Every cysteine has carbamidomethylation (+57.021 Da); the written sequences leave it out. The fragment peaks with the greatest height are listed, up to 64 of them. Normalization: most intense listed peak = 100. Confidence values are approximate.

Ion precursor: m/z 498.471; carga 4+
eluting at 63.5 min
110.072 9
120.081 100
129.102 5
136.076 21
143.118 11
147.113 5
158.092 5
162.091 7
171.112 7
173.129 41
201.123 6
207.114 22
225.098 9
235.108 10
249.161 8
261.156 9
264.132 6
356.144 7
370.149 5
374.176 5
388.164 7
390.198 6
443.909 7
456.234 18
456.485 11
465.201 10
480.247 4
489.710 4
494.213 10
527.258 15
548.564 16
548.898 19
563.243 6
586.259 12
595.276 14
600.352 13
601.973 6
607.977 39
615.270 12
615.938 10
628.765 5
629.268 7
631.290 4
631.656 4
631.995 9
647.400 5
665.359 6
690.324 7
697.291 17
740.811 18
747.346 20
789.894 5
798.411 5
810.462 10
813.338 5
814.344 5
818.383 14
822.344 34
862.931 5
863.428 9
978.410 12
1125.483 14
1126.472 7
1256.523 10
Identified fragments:
147.11,y(1) +K
261.16,y(3) +GG
390.20,y(4) +E
527.26,y(5) +H
264.13,y(5)^2+
690.32,y(6) +Y
747.35,y(7) +G
374.18,y(7)^2+
818.38,y(8) +A
978.41,y(9) +C
489.71,y(9)^2+
1125.48,y(10) +F
563.24,y(10)^2+
1256.52,y(11) +M
628.77,y(11)^2+
697.29,y(12)^2+ +H
465.20,y(12)^3+
740.81,y(13)^2+ +S
494.21,y(13)^3+
822.34,y(14)^2+ +Y
548.56,y(14)^3+
586.26,y(15)^3+ +I
615.27,y(16)^3+ +S
235.11,b(2) +FS
129.10,y(1)-18
813.34,y(14)-18^2+
207.11,a(2)
173.13,int. SI-28
201.12,int. SI
225.10,int. SH
370.15,int. YSH-18
388.16,int. YSH
110.07,H immonium
120.08,F immonium
136.08,Y immonium
548.90,y(14)^3+ 13C
629.27,y(11)^2+ 13C
Best candidate: FSIYSHMFCAGYHEGGK, secure
Modifications: only the fixed ones
Formula: C90H123N23O25S2
Explained intensity: 69%
Backbone bonds with an ion: 15 of 16
Neutral mass: 1989.855 Da

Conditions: Peptides were generated by digestion with trypsin. Fragmentation by HCD; spectra measured on Orbitrap Fusion Lumos.